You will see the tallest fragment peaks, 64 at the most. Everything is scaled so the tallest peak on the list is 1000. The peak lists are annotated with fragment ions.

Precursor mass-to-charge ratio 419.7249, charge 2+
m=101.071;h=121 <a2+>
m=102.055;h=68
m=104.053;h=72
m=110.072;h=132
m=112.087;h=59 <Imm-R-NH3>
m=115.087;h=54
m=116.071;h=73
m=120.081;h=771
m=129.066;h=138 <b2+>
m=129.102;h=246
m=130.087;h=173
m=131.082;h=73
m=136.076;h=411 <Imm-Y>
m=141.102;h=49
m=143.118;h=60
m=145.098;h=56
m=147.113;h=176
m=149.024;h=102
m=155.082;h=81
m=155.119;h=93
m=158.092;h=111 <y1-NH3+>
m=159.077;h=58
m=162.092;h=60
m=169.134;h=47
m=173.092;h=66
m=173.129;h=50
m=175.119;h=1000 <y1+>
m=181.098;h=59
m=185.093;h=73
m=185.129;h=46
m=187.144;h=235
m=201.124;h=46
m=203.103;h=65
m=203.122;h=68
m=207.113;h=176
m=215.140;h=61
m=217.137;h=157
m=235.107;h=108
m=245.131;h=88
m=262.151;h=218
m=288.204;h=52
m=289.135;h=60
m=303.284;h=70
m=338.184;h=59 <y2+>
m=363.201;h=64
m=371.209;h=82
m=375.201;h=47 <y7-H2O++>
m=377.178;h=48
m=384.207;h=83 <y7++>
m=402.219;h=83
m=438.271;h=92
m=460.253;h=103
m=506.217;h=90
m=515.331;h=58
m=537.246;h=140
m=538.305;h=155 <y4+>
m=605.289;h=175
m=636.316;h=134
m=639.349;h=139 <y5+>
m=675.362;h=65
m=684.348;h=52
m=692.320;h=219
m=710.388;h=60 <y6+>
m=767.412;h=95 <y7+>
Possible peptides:
1. AGATSLYR | very strong
Modifications: none
Molecular formula: C36H59N11O12
Calculated monoisotopic mass: 837.4345 Da
Share of listed intensity explained: 31%
Cleavages seen: 6 of 7
Protein: Leucine-rich repeat LGI family member 3 (LGI3, Q8N145)
Position in protein: 351-358
Species: Homo sapiens
Residues the ladder does not order: S5-L6

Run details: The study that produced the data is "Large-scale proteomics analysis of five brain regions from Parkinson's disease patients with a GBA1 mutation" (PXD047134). Sample source (organism): Homo sapiens. Sample conditions: material: brain tissue; clinical group: control. For digestion, trypsin was used. Instrument used: Q Exactive HF. Fragmentation used: HCD.